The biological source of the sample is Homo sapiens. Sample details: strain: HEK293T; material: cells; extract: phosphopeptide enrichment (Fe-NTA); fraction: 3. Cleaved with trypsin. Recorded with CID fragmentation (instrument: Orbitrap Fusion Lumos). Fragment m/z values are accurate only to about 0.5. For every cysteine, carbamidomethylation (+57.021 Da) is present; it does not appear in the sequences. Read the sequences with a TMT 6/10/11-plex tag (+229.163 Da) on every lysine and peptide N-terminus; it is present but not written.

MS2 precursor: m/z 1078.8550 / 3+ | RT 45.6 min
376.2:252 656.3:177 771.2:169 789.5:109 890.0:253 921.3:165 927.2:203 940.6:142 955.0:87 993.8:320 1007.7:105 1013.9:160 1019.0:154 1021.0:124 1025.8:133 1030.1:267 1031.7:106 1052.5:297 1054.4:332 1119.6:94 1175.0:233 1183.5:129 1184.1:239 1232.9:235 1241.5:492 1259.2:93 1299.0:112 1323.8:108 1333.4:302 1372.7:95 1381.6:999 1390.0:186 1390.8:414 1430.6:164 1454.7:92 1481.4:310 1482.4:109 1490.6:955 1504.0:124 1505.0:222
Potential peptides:
#1 EIS[Phospho]DDEAEEEKGEKEEEDK (confidence 0.99)
Modifications: phosphorylation on S3; Theoretical neutral mass: 3233.5523 Da; Matched intensity: 32%; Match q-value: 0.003; Precursor neutral mass: 3233.543 Da; Stretches of unproven order: E1-D4, E6-E8, K11-E17
Annotation: y1 (376.2), b4-98 (656.3), b5-98 (771.2), y14^3+ (789.5), y9^2+ (890.0), b18-98^3+ (921.3), y10^2+ (955.0), y11^2+ (1019.0), y14^2+ (1184.1), y15^2+ (1241.5), b16-98^2+ (1259.2), y16^2+ or b16-18^2+ (1299.0), b17-98^2+ (1323.8), y17-98^2+ (1333.4), b17^2+ (1372.7), y18-98^2+ (1390.0)